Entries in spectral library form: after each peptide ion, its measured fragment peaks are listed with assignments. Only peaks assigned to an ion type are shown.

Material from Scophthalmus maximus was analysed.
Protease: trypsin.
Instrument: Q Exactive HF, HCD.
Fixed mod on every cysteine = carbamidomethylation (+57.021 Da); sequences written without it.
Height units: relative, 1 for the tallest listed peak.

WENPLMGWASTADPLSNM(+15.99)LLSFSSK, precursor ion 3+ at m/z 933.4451
(120.081,0.78) "imm. F",
(129.102,0.31) "y1-H2O",
(130.086,0.12) "y1-NH3",
(147.113,0.25) "y1",
(159.092,0.49) "imm. W",
(234.145,0.19) "y2",
(298.177,0.16) "internal-PLS",
(316.128,0.22) "b2",
(321.177,0.35) "y3",
(325.187,0.12) "internal-NPL",
(326.171,0.31) "y6-NH3++",
(375.150,0.15) "internal-MGW",
(413.143,0.21) "b3-NH3",
(430.171,0.22) "b3",
(446.188,0.17) "internal-MGWA",
(468.246,0.23) "y4",
(555.277,0.67) "y5",
(640.308,0.25) "b5",
(656.325,0.13) "internal-PLMGWA",
(661.352,0.17) "y12-H2O++",
(661.841,0.12) "y12-NH3++",
(668.361,0.30) "y6",
(670.351,1.00) "y12++",
(727.867,0.11) "y13++",
(743.360,0.12) "a6",
(754.327,0.15) "b6-NH3",
(771.350,0.44) "b6",
(781.452,0.26) "y7",
(828.370,0.20) "b7",
(928.477,0.21) "y8",
(1014.456,0.29) "b8",
(1042.524,0.33) "y9",
(1085.489,0.25) "b9",
(1129.559,0.69) "y10",
(1242.632,0.17) "y11",
(1322.663,0.11) "y12-NH3",
(1339.693,0.73) "y12",
(1454.727,0.30) "y13",
(1459.640,0.21) "b13"
Estimated confidence: 99%

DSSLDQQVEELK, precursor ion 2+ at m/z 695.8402
(129.102,0.59) "y1-H2O",
(130.086,0.16) "y1-NH3",
(147.113,0.49) "y1",
(175.071,0.21) "a2",
(185.056,0.09) "b2-H2O",
(203.067,0.14) "b2",
(260.196,0.18) "y2",
(272.088,0.58) "b3-H2O",
(290.098,0.16) "b3",
(316.151,0.07) "internal-SLD",
(357.176,0.07) "internal-LDQ",
(371.231,0.06) "y3-H2O",
(385.172,0.14) "b4-H2O",
(389.237,0.16) "y3",
(403.184,0.06) "b4",
(518.284,0.33) "y4",
(617.350,0.28) "y5",
(727.393,0.08) "y6-H2O",
(728.384,0.10) "y6-NH3",
(745.414,0.22) "y6",
(856.452,0.19) "y7-NH3",
(873.473,0.28) "y7",
(971.474,0.10) "y8-NH3",
(988.494,1.00) "y8",
(1101.586,0.25) "y9",
(1188.608,0.13) "y10"
Estimated confidence: 99%

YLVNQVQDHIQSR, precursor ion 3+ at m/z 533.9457
(110.071,0.29) "imm. H",
(136.076,1.00) "imm. Y",
(175.119,0.31) "y1",
(249.160,0.49) "a2",
(277.155,0.20) "b2",
(390.212,0.09) "y3",
(491.762,0.08) "y8++",
(503.298,0.14) "y4",
(547.276,0.16) "y9-NH3++",
(612.810,0.21) "y10++",
(613.310,0.22) "y10++ isotope",
(640.344,0.13) "y5",
(653.829,0.10) "y11-NH3++",
(662.345,0.30) "y11++",
(883.437,0.18) "y7",
(982.508,0.17) "y8"
Estimated confidence: 99%